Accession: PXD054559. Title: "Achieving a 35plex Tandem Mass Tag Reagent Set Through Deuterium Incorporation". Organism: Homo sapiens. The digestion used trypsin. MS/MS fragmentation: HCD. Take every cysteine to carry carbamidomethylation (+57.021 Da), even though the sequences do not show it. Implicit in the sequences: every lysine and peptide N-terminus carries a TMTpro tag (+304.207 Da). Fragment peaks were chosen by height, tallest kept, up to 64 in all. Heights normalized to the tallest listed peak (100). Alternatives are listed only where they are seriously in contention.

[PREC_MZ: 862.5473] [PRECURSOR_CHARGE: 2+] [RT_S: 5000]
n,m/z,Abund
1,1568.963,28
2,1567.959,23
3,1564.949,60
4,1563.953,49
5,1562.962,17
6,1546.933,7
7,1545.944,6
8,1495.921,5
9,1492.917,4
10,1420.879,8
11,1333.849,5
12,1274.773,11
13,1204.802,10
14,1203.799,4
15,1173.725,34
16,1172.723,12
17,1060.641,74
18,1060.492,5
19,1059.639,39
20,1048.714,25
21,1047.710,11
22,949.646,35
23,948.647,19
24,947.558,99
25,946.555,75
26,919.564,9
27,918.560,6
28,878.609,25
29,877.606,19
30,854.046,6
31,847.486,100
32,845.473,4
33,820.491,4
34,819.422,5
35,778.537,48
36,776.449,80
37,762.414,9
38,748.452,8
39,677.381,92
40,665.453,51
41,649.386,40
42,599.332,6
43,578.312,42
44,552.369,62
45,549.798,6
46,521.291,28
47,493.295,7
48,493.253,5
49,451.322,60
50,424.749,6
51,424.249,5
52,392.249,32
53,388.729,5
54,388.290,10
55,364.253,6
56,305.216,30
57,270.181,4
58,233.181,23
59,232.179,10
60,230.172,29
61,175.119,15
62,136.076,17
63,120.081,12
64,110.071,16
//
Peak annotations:
ion	m/z
y1 +K	451.322
y2 +T	552.369
y3 +L	665.453
y4 +L	778.537
y5 +V	877.606
y6 +A	948.647
y7 +V	1047.710
y9 +GV	1203.799
b1 +S	392.249
b2 +E	521.291
b3 +G	578.312
b4 +V	677.381
b5 +V	776.449
b6 +A	847.486
b7 +V	946.555
b8 +L	1059.639
b9 +L	1172.723
a1	364.253
a2	493.295
a4	649.386
a5	748.452
a7	918.560
internal-VVA	270.181
whole tag	305.216
Candidate: SEGVVAVLLTK [0.99]
Modifications: only the fixed ones; Molecular formula: C66[13C]14H140N14[15N]4O22; Intensity explained: 55%; Cleavages seen: 10 of 10; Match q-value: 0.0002; Organism: Homo sapiens; Measured neutral mass: 1723.080 Da